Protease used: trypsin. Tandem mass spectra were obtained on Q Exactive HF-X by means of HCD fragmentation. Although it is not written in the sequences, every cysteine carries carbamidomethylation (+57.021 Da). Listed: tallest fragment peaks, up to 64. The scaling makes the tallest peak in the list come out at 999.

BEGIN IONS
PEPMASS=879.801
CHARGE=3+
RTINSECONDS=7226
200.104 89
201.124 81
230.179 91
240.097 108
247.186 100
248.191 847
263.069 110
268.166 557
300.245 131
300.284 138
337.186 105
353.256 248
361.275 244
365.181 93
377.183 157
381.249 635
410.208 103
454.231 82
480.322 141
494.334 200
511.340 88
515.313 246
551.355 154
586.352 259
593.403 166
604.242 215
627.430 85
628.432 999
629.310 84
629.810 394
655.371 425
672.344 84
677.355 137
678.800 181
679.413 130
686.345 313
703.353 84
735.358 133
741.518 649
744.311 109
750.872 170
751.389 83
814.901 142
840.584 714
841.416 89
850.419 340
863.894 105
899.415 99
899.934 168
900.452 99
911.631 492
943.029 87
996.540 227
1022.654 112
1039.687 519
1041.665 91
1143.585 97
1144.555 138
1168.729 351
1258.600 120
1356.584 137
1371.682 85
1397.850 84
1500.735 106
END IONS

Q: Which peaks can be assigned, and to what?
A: {"628.43": "y6", "248.19": "y2", "840.58": "y8", "741.52": "y7", "381.25": "internal AVLP", "268.17": "internal PVA", "1039.69": "y10", "911.63": "y9", "655.37": "b7-H3PO4", "629.81": "b12-H3PO4++", "1168.73": "y11", "850.42": "b16-H3PO4++", "686.35": "b13-H3PO4++", "586.35": "b6", "515.31": "b5", "361.28": "y3", "996.54": "b10-H3PO4", "604.24": "internal PPFM[Oxidation]D", "678.80": "b12++", "750.87": "b14-H3PO4++", "377.18": "b7++", "814.90": "b15-H3PO4++", "1356.58": "b12", "1258.60": "b12-H3PO4", "1022.65": "y10-NH3", "263.07": "internal M[Oxidation]D", "1500.74": "b14-H3PO4", "863.89": "b15++", "899.42": "b16++", "1143.59": "b11-H3PO4", "230.18": "y2-H2O", "200.10": "internal QA", "943.03": "y17++", "1371.68": "b13-H3PO4"}

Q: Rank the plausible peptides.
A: K[Label:2H(4)]EGPVAS[Phospho]PPFM[Oxidation]DLEQAVLPAVIPK[Label:2H(4)] [99%]

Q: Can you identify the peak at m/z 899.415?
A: mz=899.415; ion=b16++; description=the first 16 residues (KEGPVASPPFMDLEQA), charge 2+

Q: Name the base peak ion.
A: The peak at m/z 628.432 belongs to y6, i.e. the last 6 residues (PAVIPK), charge 1+.